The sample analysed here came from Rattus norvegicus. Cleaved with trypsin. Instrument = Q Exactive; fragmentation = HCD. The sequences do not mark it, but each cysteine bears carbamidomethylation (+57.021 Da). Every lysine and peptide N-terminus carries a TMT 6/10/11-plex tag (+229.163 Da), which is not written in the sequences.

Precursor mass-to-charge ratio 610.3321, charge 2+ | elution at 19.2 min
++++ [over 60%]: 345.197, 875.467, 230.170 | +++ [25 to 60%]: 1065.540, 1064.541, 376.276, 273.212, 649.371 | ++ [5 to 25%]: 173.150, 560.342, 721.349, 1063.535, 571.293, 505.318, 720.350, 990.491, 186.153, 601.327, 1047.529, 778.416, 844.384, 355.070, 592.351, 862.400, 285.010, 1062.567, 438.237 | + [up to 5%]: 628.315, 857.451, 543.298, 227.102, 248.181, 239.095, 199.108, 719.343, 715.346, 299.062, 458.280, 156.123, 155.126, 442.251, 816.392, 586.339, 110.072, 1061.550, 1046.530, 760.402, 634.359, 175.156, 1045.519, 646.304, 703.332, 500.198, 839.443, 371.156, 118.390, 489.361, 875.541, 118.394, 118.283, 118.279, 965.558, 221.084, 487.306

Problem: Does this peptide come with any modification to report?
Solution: The answer is no.

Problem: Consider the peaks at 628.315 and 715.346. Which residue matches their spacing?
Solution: The two peaks differ by 87.031; this matches serine (S), residue mass 87.032.

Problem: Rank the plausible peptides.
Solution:
1. DPEGSEK 99%

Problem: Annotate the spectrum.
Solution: internal PE-CO (199.108) | internal PE (227.102) | intact tag (230.170) | b1 (345.197) | internal PEGS (371.156) | y1 (376.276) | y6²⁺ (438.237) | b2 (442.251) | y2-H2O (487.306) | internal PEGSE (500.198) | y2 (505.318) | a3 (543.298) | b3 (571.293) | y3 (592.351) | p-H2O²⁺ (601.327) | b4 (628.315) | y4 (649.371) | b5 (715.346) | y5-H2O (760.402) | y5 (778.416) | a6 (816.392) | b6 (844.384) | y6-H2O (857.451) | y6 (875.467)

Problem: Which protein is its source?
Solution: Peptidylprolyl isomerase domain and WD repeat-containing protein 1 (Ppwd1, A6I5F6), residues 18 to 24.

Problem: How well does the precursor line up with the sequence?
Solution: Referenced to the computed m/z of 610.3322, the error is -0.1 ppm.

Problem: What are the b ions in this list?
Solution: b1, b2, b3, b4, b5 and b6.